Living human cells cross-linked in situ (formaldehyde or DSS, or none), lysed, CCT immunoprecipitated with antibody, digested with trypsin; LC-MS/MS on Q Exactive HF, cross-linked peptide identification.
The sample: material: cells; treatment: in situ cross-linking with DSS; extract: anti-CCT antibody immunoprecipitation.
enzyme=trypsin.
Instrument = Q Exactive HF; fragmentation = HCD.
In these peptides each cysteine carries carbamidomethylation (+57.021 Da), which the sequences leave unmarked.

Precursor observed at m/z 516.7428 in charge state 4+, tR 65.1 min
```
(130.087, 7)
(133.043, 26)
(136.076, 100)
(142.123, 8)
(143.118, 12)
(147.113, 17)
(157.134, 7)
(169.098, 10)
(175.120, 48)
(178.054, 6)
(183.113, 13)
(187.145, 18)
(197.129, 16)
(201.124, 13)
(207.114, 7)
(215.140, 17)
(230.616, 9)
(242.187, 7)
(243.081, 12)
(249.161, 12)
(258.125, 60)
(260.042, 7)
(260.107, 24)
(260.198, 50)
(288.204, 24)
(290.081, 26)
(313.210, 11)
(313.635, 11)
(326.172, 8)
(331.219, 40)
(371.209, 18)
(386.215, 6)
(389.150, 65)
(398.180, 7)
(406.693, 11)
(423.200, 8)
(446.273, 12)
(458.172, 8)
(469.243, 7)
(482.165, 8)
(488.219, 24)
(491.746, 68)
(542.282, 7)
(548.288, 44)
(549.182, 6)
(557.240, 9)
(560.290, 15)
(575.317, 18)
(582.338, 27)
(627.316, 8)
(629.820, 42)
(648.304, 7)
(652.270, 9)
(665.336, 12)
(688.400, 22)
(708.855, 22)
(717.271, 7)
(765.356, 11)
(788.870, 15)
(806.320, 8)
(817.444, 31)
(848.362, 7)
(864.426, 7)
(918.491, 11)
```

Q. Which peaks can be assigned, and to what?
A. imm(C(cam)) (133.043), imm(Y) (136.076), y1 (175.120), b2 (260.107), int. CE (290.081), y2-H2O (313.210), y2 (331.219), b3 (389.150), y6-NH3++ (398.180), y6++ (406.693), int. GLHD (423.200), int. HDND (482.165), b4 (488.219), y8++ (491.746), y4-H2O (542.282), y9++ (548.288), int. CEVC (549.182), y4 (560.290), y10++ (629.820), y11++ (665.336), y12++ (708.855), b6-H2O (717.271), y13++ (788.870), b7 (806.320)

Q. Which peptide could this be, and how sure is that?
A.
#1 VCEVCSAYLGLHDNDRR, probability 99%

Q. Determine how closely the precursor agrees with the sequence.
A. The calculated m/z equals 516.7401; accordingly, the error equals +5.2 ppm.